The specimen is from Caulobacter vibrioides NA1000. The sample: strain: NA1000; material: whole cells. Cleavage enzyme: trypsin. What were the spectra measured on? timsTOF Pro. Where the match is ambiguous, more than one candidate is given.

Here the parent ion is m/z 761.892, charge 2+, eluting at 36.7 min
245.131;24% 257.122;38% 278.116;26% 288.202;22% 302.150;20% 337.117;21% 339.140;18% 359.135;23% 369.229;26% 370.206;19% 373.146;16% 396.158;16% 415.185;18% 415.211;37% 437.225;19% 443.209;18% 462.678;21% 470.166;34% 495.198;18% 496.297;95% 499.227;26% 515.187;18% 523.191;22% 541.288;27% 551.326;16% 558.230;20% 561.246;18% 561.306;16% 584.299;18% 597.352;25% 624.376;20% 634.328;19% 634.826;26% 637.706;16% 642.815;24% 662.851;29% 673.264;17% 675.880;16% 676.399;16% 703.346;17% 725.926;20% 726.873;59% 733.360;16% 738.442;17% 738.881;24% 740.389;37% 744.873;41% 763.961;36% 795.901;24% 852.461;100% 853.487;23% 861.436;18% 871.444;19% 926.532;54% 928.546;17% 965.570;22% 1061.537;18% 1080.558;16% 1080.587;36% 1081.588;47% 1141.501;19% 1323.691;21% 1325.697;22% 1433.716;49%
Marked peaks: {"y7": 852.46, "y4": 496.30, "y12-H2O": 1433.72, "y9 isotope": 1081.59, "b3": 257.12, "a4": 415.21, "y9": 1080.59, "y6++": 369.23, "internal GWD": 359.14, "y8": 965.57, "y2": 288.20, "y11": 1323.69, "b5": 558.23, "b4": 443.21}
Best match: AQGWDIDLQAHLR
Match confidence: almost certain
Other possibilities: none
Matched intensity: 33%
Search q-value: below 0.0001
Source protein: Cobyric acid synthase (cobQ, A0A0H3CBF6)
Location: 311-323
Organism: Caulobacter vibrioides
Order not fixed by the main ion series: A1-Q2, L8-Q9, A10-H11, L12-R13